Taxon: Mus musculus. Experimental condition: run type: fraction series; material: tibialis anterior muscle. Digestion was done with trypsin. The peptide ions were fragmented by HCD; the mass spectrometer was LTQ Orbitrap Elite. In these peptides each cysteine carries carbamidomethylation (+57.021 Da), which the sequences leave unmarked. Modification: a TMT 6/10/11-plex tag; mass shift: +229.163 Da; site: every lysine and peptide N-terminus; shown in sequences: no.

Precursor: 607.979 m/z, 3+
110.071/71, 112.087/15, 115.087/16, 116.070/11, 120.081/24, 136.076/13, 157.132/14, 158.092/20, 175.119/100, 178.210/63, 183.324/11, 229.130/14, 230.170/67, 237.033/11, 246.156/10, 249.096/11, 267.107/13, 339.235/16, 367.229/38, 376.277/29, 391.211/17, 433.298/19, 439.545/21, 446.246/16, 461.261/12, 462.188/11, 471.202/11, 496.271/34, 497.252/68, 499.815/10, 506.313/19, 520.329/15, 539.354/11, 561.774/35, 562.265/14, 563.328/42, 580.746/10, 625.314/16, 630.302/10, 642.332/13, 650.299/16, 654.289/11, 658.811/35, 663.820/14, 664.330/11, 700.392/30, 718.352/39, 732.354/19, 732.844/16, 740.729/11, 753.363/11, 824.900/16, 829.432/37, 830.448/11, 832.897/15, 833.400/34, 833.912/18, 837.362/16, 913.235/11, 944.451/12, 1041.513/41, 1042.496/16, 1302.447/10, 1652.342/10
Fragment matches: 175.119 = y1 +R, 246.156 = y2 +A, 506.313 = y4 +FI, 563.328 = y5 +G, 700.392 = y6 +H, 829.432 = y7 +E, 944.451 = y8 +D, 1041.513 = y9 +P, 367.229 = b1 +H, 496.271 = b2 +E, 625.314 = b3 +E, 391.211 = b4^2+ +R, 497.252 = b6^2+ +PD, 561.774 = b7^2+ +E, 630.302 = b8^2+ +H, 658.811 = b9^2+ +G, 732.354 = b10^2+ +F, 158.092 = y1-17, 229.130 = y2-17, 650.299 = b9-17^2+, 339.235 = a1, 249.096 = internal-EH-18, 267.107 = internal-EH, 471.202 = internal-EHGF, 110.071 = imm(H), 112.087 = imm(R-17), 120.081 = imm(F), 230.170 = whole tag
Leading candidate: HEERPDEHGFIAR, high, 99%
Mods: only the fixed ones | Molecular formula: C76[13C]4H121N24[15N]O24 | Theoretical neutral mass: 1820.9121 Da | Intensity explained: 59% | Backbone bonds with an ion: 12 of 12 | Organism: Mus musculus | Neutral mass: 1820.915 Da | Residues whose order the peaks leave open: none